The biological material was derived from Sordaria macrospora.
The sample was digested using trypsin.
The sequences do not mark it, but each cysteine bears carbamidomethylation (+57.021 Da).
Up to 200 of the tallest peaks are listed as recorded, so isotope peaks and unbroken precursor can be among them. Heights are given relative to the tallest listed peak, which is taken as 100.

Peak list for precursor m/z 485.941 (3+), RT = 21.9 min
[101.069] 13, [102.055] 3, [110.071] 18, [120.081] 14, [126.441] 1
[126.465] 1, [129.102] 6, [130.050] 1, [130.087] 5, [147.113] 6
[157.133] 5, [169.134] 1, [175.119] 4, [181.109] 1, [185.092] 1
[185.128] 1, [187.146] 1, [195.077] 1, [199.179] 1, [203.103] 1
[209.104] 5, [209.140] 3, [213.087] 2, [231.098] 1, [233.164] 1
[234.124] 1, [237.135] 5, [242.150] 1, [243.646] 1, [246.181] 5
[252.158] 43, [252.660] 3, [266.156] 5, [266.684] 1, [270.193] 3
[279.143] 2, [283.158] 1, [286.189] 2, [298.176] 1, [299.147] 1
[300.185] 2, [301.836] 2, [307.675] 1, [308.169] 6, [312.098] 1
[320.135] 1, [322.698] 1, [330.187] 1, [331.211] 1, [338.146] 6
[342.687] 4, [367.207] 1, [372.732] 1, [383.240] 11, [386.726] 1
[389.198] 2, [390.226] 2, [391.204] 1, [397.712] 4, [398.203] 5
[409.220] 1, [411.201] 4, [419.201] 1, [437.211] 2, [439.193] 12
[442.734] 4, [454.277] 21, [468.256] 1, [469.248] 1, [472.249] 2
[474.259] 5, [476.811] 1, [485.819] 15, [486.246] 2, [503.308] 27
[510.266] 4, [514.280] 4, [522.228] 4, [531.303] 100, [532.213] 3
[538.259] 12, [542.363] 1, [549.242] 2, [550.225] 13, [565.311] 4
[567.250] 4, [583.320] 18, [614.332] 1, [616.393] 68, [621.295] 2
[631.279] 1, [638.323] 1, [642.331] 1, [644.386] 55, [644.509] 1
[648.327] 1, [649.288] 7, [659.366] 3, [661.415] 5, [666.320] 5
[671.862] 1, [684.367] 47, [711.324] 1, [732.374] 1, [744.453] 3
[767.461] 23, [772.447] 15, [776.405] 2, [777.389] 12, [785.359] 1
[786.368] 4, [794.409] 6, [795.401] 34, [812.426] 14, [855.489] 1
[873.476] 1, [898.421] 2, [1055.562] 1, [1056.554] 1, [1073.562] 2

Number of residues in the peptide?
The peptide is 12 residues long.

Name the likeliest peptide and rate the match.
IRNFLQTEAHVK
Confidence in the match: almost certain, 99%

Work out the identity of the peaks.
ion	m/z
immonium E	102.055
immonium H	110.071
immonium F	120.081
y1-H2O	129.102
y1-NH3	130.087
y1	147.113
int AH-CO	181.109
int TE-CO	203.103
int AH	209.104
int HV-CO	209.140
int TE-H2O	213.087
int TE	231.098
int HV	237.135
int LQ	242.150
y2	246.181
b4(2+)	266.156
b2	270.193
y5-H2O(2+)	283.158
int AHV	308.169
int EAH-H2O	320.135
b5(2+)	322.698
int EAH	338.146
y6(2+)	342.687
b3-NH3	367.207
y3	383.240
b6(2+)	386.726
y7-H2O(2+)	397.712
y7-NH3(2+)	398.203
int EAHV	437.211
int TEAH	439.193
y4	454.277
a4	503.308
b4-NH3	514.280
b4	531.303
y5-H2O	565.311
y5	583.320
a5	616.393
b5	644.386
y11(2+)	671.862
y6	684.367
a6	744.453
b6	772.447
y7-H2O	794.409
y7-NH3	795.401
y7	812.426
b7-H2O	855.489
b9-H2O	1055.562

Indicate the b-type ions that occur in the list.
b2, b4, b5 and b6.